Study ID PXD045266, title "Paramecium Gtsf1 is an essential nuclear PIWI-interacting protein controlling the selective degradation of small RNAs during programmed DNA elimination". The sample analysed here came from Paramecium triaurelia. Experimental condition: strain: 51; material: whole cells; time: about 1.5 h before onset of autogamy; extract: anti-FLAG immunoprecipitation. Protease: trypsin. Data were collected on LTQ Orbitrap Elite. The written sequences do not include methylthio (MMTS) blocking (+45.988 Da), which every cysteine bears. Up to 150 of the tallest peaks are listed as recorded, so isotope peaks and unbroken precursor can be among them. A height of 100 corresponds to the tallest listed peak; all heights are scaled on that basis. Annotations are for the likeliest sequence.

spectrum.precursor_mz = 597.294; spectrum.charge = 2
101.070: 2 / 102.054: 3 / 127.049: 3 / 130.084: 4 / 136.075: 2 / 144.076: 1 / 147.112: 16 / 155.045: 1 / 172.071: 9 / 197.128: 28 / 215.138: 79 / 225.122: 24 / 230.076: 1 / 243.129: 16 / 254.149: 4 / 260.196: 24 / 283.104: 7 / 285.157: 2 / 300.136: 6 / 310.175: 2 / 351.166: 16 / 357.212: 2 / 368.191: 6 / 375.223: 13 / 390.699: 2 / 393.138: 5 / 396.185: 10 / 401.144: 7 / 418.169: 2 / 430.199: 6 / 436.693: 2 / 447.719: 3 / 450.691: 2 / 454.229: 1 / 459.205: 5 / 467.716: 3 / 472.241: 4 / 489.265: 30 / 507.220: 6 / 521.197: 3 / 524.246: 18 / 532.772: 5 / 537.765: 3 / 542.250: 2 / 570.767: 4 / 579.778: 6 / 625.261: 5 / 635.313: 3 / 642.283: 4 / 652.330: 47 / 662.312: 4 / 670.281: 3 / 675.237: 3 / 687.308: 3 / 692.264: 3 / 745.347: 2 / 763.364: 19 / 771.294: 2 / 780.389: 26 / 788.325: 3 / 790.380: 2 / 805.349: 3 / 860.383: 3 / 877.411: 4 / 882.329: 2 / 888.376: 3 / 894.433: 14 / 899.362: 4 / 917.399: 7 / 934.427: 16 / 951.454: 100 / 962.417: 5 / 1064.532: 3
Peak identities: 101.070 (immonium Q), 102.054 (a1), 130.084 (y1-NH3), 136.075 (immonium Y), 144.076 (internal GN-CO), 147.112 (y1), 172.071 (internal GN), 215.138 (a2), 225.122 (b2-H2O), 230.076 (internal ND), 243.129 (b2), 260.196 (y2), 285.157 (internal LGN), 357.212 (y3-H2O), 375.223 (y3), 390.699 (y6^2+), 393.138 (internal YND), 396.185 (b4-H2O), 447.719 (y7^2+), 467.716 (y8-NH3^2+), 472.241 (y4-NH3), 489.265 (y4), 521.197 (internal QYND), 524.246 (b5-H2O), 532.772 (y9^2+), 542.250 (b5), 635.313 (y5-NH3), 652.330 (y5), 687.308 (b6-H2O), 763.364 (y6-NH3), 780.389 (y6), 877.411 (y7-NH3), 894.433 (y7), 934.427 (y8-NH3), 951.454 (y8), 1064.532 (y9)
Rank 1: ELGNQYNDLK
Match confidence: very high
Formula: C51H80N14O19
Explained intensity: 75%
Bond coverage: 9 of 9